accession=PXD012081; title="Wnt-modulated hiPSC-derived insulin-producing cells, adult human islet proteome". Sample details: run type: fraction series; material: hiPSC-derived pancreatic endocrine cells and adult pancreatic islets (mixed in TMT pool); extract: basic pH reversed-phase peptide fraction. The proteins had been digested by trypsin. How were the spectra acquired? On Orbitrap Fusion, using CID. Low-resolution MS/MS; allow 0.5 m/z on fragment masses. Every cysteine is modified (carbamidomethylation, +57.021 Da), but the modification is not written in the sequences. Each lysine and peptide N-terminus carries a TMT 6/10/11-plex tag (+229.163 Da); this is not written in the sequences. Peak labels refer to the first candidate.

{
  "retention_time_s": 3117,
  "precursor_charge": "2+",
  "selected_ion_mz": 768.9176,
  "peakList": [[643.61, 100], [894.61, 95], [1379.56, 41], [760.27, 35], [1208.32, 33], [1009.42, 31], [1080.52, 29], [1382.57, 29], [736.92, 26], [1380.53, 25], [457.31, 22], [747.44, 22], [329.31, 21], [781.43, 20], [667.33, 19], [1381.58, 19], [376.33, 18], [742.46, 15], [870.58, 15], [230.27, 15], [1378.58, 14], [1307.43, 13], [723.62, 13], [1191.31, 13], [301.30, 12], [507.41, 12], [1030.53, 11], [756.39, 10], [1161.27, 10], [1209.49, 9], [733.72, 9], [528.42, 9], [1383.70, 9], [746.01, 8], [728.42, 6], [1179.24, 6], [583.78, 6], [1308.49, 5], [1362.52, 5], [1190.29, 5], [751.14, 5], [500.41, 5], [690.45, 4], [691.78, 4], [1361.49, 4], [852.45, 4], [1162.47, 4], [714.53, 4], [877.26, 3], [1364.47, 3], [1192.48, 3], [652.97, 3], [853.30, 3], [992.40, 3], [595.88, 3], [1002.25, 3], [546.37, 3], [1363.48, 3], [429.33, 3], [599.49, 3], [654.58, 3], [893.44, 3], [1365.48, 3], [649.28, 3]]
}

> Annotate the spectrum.
y1+ +K 376.33 | y2+ +M 507.41 | y3+ +C 667.33 | y4+ +N 781.43 | y5+ +L 894.61 | y6+ +D 1009.42 | y7+ +A 1080.52 | y8+ +Q 1208.32 | b1+ +V 329.31 | b2+ +Q 457.31 | b3+ +A 528.42 | b4+ +D 643.61 | b5+ +L 756.39 | b6+ +N 870.58 | b7+ +C 1030.53 | y3-H2O+ 649.28 | y6-NH3+ 992.40 | b6-H2O+ 852.45 | a1+ 301.30 | a2+ 429.33 | a3+ 500.41 | a5+ 728.42 | prec-H2O++ 760.27 | y8+ M+1 1209.49

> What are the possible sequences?
1. VQADLNCMK (99%)

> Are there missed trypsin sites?
There are none.

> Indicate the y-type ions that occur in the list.
y1, y2, y3, y4, y5, y6, y7 and y8.